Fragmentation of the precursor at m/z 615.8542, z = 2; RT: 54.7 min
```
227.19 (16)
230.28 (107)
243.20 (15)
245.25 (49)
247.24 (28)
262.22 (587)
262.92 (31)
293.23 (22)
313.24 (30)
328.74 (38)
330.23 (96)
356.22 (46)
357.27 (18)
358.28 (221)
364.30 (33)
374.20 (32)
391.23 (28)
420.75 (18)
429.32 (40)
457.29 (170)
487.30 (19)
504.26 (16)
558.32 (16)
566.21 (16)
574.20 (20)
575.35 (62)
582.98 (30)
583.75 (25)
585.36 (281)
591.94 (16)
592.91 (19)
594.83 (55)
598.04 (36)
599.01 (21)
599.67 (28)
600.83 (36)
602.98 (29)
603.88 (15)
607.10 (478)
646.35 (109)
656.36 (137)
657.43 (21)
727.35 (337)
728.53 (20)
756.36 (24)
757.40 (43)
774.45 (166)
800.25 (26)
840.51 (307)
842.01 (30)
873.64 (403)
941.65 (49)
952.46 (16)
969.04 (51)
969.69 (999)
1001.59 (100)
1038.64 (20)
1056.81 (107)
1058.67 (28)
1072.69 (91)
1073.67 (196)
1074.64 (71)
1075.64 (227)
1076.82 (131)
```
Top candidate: [TMT6plex]-QVQAAIESR [99%]
Modified residues: a TMT 6/10/11-plex tag on the N-terminus
Chemical formula: C49[13C]4H92N15[15N]O17
Error: +0.6 ppm
Share of listed intensity explained: 73%
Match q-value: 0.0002
From protein: Dynein heavy chain 2 (PAPYR_7518, A0ABQ8UCZ1)
Stretches of unproven order: none
Peaks accounted for: 245.25 -> y2-NH3+, 262.22 -> y2+, 330.23 -> a1+, 358.28 -> b1+, 374.20 -> y3-NH3+, 391.23 -> y3+, 429.32 -> a2+, 457.29 -> b2+, 575.35 -> y5+, 585.36 -> b3+, 607.10 -> precursor-H2O++, 646.35 -> y6+, 656.36 -> b4+, 657.43 -> b4+ isotope, 727.35 -> b5+, 728.53 -> b5+ isotope, 756.36 -> y7-H2O+, 757.40 -> y7-NH3+, 774.45 -> y7+, 840.51 -> b6+, 873.64 -> y8+, 941.65 -> a7+, 969.69 -> b7+, 1038.64 -> b8-H2O+, 1056.81 -> b8+

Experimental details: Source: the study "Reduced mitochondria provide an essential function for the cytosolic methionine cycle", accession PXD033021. Sample organism: Paratrimastix pyriformis. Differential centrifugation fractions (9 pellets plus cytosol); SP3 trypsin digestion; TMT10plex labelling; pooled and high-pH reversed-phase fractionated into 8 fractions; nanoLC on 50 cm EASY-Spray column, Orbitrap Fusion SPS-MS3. Sample details: material: cells; tmt channels: differential centrifugation subcellular fractions (LOPIT). Proteolysis was carried out with trypsin. Mass spectrometer Orbitrap Fusion, fragmentation CID. The fragment scans are low resolution (about ±0.5 m/z).